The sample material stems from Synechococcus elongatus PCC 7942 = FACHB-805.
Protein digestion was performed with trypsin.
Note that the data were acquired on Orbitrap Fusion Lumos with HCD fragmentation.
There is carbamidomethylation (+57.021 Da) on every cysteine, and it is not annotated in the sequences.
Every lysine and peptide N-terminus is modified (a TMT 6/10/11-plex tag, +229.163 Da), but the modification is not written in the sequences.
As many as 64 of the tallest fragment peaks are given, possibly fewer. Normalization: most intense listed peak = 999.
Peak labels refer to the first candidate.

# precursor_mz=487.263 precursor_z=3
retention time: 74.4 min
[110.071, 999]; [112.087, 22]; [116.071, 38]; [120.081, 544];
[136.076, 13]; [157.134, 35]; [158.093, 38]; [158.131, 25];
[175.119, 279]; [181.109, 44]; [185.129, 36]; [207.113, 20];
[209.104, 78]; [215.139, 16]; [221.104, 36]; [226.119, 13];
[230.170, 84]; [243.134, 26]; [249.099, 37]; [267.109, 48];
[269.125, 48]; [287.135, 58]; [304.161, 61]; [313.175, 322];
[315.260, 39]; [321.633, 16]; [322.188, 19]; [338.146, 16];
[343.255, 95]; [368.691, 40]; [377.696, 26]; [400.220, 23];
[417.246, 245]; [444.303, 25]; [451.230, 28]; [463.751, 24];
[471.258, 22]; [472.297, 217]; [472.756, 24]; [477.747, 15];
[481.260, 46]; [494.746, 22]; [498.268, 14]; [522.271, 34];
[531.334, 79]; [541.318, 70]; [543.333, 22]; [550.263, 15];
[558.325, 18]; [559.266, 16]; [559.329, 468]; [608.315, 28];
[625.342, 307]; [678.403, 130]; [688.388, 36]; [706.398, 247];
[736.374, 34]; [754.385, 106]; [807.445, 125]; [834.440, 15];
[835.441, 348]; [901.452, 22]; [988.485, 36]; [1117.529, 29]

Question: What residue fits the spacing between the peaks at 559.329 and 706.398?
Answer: It works out to 147.069, which fits phenylalanine (F) (residue mass 147.068).

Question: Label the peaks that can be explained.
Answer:
y1+ +R	175.119
y2+ +E	304.161
y3+ +L	417.246
y5+ +HA	625.342
y5++	313.175
y6+ +E	754.385
y6++	377.696
y7+ +F	901.452
y7++	451.230
y8+ +S	988.485
y8++	494.746
y9+ +E	1117.529
y9++	559.266
b1+ +L	343.255
b2+ +E	472.297
b3+ +S	559.329
b4+ +F	706.398
b5+ +E	835.441
b7++ +HA	522.271
y1-NH3+	158.093
y2-NH3+	287.135
y3-NH3+	400.220
y4-NH3+	471.258
y5-NH3+	608.315
y6-H2O+	736.374
y6-H2O++	368.691
y9-H2O++	550.263
b3-H2O+	541.318
b4-H2O+	688.388
b6-H2O++	477.747
a1+	315.260
a2+	444.303
a3+	531.334
a4+	678.403
a5+	807.445
precursor-H2O+++	481.260
int. AL-CO	157.134
int. HA-CO	181.109
int. AL	185.129
int. HA	209.104
int. LE-CO	215.139
int. LE	243.134
int. EH-H2O	249.099
int. EH	267.109
int. HAL	322.188
int. EHA	338.146
immonium H	110.071
immonium R-NH3	112.087
immonium F	120.081
tag ion	230.170

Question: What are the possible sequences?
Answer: LESFEHALER
Estimated confidence: 99%

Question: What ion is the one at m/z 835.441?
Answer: m/z 835.441: b5+, the first 5 residues (LESFE), charge 1+.

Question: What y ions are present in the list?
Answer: y1, y2, y3, y5, y6, y7, y8 and y9.

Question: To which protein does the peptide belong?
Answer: Threonine synthase (Synpcc7942_1782, Q31MA7), residues 407 to 416.

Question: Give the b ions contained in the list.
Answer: b1, b2, b3, b4, b5 and b7.